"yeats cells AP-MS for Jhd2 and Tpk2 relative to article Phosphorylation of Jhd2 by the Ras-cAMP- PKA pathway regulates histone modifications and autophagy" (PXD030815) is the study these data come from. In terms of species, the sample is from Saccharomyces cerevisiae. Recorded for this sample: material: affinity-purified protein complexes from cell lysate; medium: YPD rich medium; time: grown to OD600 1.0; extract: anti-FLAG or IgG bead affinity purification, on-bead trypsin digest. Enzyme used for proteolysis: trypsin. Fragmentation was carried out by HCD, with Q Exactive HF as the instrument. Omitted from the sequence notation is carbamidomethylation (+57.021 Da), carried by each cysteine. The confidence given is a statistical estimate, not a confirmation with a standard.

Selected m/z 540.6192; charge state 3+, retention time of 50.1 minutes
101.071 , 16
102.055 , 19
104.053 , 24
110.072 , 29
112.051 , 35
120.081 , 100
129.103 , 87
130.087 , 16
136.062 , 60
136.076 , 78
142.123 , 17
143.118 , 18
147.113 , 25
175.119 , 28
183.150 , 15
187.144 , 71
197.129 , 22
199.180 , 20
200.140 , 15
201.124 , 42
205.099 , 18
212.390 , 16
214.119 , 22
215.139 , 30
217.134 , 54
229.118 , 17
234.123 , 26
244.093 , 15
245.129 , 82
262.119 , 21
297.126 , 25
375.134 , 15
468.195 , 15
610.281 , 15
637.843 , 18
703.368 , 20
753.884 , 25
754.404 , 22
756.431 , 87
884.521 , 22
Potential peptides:
1) ITMDQFKPEELLR: 99%
Molecular formula: C72H118N18O22S; Matched intensity: 39%; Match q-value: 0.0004; Organism: Saccharomyces cerevisiae; Neutral mass: 1618.836 Da; Peptide ends: one end was not made by the enzyme; Residues the ladder does not order: D4-F6, P8-E10
Identified fragments:
ion	m/z
immonium Q	101.071
immonium E	102.055
immonium M	104.053
immonium F	120.081
y1	175.119
a2	187.144
b2-H2O	197.129
b2	215.139
internal-MDQ	375.134
b10 2+	610.281
y10 2+	637.843
y11 2+	703.368
y12 2+	753.884
y6	756.431
y7	884.521